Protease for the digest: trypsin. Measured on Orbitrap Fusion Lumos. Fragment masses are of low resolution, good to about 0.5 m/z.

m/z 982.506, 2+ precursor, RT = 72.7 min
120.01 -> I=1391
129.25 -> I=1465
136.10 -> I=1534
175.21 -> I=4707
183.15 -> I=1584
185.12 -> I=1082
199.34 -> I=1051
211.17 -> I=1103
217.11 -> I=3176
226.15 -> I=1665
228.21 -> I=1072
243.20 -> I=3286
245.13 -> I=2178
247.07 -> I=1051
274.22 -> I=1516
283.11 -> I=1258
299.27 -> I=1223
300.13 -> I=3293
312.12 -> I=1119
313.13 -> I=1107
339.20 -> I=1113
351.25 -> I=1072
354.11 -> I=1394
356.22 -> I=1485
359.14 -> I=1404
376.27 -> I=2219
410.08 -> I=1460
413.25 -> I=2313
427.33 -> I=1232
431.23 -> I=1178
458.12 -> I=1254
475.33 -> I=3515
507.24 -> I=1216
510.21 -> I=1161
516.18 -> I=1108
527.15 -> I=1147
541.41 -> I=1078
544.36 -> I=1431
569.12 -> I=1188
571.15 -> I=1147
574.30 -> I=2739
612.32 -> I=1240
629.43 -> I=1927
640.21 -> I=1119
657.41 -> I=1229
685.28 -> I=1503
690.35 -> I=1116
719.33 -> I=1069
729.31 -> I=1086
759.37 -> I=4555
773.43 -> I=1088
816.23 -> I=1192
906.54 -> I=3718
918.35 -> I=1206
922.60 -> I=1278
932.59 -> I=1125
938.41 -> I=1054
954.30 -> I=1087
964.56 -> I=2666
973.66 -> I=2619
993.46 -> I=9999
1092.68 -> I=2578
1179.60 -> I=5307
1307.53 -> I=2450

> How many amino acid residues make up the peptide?
Length: 18 residues.

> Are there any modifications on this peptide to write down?
No, nothing to report.

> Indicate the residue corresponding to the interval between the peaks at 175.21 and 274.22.
The observed gap, 99.01, agrees with the residue mass of valine (V), 99.07.

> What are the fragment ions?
{"y9": 993.46, "y11": 1179.60, "y1": 175.21, "y7": 759.37, "y8": 906.54, "y4": 475.33, "a2": 217.11, "y5": 574.30, "p-18^2+": 973.66, "y10": 1092.68, "y12": 1307.53, "b2": 245.13, "a6": 629.43, "y2": 274.22, "b5": 544.36, "b3": 359.14, "imm(F)": 120.01, "b6": 657.41, "b5-17": 527.15, "a5": 516.18}

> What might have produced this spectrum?
1) MLNQGLQSVSFGQVNSVR (near certain)

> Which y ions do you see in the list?
y1, y2, y4, y5, y7, y8, y9, y10, y11 and y12.

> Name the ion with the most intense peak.
The m/z 993.46 peak is y9, meaning the last 9 residues (SFGQVNSVR), charge 1+.

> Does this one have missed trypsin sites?
None present.